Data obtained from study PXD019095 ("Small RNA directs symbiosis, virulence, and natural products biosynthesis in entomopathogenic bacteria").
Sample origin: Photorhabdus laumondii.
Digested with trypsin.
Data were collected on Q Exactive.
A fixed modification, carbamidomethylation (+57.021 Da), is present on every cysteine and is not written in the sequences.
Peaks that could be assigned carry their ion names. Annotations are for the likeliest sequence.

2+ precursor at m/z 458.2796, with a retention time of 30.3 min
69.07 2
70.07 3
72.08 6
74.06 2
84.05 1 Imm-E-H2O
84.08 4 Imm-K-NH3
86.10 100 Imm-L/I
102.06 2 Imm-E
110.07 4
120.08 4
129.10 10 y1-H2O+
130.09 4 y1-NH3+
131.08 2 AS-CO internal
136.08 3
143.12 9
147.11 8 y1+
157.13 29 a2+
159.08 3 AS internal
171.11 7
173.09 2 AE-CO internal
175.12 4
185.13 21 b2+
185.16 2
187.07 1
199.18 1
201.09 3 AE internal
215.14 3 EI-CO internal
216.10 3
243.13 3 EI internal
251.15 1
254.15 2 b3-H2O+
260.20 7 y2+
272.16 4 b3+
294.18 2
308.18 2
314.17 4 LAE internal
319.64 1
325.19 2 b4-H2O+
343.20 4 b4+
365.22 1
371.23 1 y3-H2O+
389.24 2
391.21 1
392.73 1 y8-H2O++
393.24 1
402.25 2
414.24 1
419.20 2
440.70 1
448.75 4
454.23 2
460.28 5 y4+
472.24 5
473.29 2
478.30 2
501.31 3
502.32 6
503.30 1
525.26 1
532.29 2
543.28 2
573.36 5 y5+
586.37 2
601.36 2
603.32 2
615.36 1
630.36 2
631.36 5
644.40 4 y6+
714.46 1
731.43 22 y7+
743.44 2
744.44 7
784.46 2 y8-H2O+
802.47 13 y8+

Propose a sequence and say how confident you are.
  IASALAEIK, probability 0.99
Probably co-isolated: AVLEVAGVR [z=2] - 171.11 -> b2+, 175.12 -> y1+, 402.25 -> y4+, 501.31 -> y5+, 630.36 -> y6+, 743.44 -> y7+